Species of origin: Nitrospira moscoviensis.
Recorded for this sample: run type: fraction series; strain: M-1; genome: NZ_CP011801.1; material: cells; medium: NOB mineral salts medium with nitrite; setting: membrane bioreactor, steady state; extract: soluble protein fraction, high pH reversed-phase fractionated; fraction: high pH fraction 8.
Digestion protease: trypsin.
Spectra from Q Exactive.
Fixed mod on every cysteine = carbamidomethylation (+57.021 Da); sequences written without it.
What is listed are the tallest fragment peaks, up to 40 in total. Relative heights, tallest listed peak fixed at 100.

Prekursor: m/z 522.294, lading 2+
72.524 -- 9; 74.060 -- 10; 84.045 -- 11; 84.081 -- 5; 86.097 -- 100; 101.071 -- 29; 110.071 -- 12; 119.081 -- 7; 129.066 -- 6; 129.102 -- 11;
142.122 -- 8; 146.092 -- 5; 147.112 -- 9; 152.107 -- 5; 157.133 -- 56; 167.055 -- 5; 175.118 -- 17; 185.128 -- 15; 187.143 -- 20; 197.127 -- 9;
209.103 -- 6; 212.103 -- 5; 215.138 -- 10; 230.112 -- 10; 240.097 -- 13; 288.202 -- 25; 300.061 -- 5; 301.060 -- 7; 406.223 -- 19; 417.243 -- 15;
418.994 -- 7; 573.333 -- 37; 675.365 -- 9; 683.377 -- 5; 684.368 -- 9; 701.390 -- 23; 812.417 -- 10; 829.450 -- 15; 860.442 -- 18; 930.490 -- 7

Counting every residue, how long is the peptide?
It contains 9 residues.

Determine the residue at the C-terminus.
R (arginine).

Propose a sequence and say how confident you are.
{"LTQQGVELR": "99%"}

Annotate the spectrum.
y1+	175.118
y2+	288.202
y3+	417.243
y5+	573.333
y6+	701.390
y7+	829.450
y8+	930.490
b2+	215.138
y6-H2O+	683.377
y6-NH3+	684.368
y7-NH3+	812.417
y7-H2O++	406.223
b2-H2O+	197.127
a2+	187.143
internal TQ-H2O	212.103
internal TQ	230.112
Imm-T	74.060
Imm-E-H2O	84.045
Imm-L/I	86.097
Imm-Q	101.071

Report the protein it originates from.
Coproporphyrinogen III oxidase (hemY, A0A0K2G9A8), residues 246 to 254.

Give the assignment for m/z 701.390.
m/z 701.390, ion y6+, the last 6 residues (QGVELR), charge 1+.

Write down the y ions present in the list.
y1, y2, y3, y5, y6, y7 and y8.

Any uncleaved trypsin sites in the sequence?
None.